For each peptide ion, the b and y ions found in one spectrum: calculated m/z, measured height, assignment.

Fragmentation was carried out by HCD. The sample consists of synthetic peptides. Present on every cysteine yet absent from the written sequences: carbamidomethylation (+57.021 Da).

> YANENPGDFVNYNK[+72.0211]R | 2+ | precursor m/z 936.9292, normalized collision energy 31
175.12	17	y1
235.11	28	b2
349.15	21	b3
375.24	6	y2
478.19	18	b4
489.28	9	y3
592.24	7	b5
641.31	17	y10++
652.34	21	y4
698.34	1	y11++
746.31	1	b7
766.38	31	y5
861.34	1	b8
865.45	23	y6
1012.52	28	y7
1127.55	8	y8
1184.57	11	y9
1281.62	100	y10
1395.67	15	y11
1524.71	8	y12

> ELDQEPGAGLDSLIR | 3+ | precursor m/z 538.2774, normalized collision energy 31
175.12	58	y1
243.13	26	b2
288.20	28	y2
358.16	25	b3
401.29	13	y3
486.22	5	b4
488.32	36	y4
603.35	100	y5
716.43	14	y6
742.39	5	y14++
844.49	4	y8

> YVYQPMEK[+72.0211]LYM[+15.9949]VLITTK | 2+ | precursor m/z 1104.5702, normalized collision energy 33
147.11	17	y1
248.16	13	y2
263.14	100	b2
349.21	43	y3
426.20	22	b3
462.29	20	y4
575.38	14	y5
674.44	9	y6
821.48	12	y7
827.94	9	y13++
984.54	11	y8
1097.63	9	y9
1654.88	21	y13

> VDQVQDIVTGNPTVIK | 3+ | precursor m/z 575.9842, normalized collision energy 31
147.11	88	y1
215.10	18	b2
260.20	10	y2
336.21	3	y6++
343.16	100	b3
359.27	2	y3
442.23	43	b4
460.31	5	y4
557.37	41	y5
570.29	34	b5
671.41	10	y6
685.32	69	b6
692.40	4	y13++
728.43	38	y7
798.40	19	b7
829.48	97	y8
897.47	8	b8
1284.72	3	y12

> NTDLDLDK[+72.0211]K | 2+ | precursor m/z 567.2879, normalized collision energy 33
147.11	59	y1
216.10	46	b2
331.12	19	b3
347.23	100	y2
444.21	15	b4
462.26	32	y3
494.24	6	b8++
575.34	54	y4
690.37	68	y5
803.45	46	y6
918.48	70	y7
1019.53	12	y8

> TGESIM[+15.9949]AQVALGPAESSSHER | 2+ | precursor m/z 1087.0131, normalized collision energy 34
159.08	8	b2
175.12	100	y1
288.12	26	b3
375.15	13	b4
441.22	20	y3
488.24	17	b5
706.31	29	b7
1732.81	24	b18

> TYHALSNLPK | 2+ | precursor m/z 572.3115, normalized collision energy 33
147.11	21	y1
244.17	100	y2
265.12	3	b2
357.25	5	y3
402.18	42	b3
440.26	94	y8++
471.29	9	y4
473.21	15	b4
521.79	6	y9++
558.32	11	y5
586.30	8	b5
671.41	28	y6
673.33	4	b6
742.45	52	y7
787.37	17	b7
879.50	28	y8
900.46	17	b8

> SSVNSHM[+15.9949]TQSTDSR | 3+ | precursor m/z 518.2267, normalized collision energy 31
175.07	67	b2
175.12	18	y1
262.15	100	y2
274.14	8	b3
283.13	3	y5++
306.64	4	b6++
377.18	4	y3
380.16	2	b7++
388.18	1	b4
397.69	2	y7++
430.68	10	b8++
471.20	3	y8++
478.23	21	y4
539.73	13	y9++
565.26	45	y5
583.25	13	y10++
640.27	42	y11++
689.80	17	y12++
693.32	14	y6
733.32	12	y13++
794.36	18	y7
860.36	5	b8
941.40	8	y8
1078.46	1	y9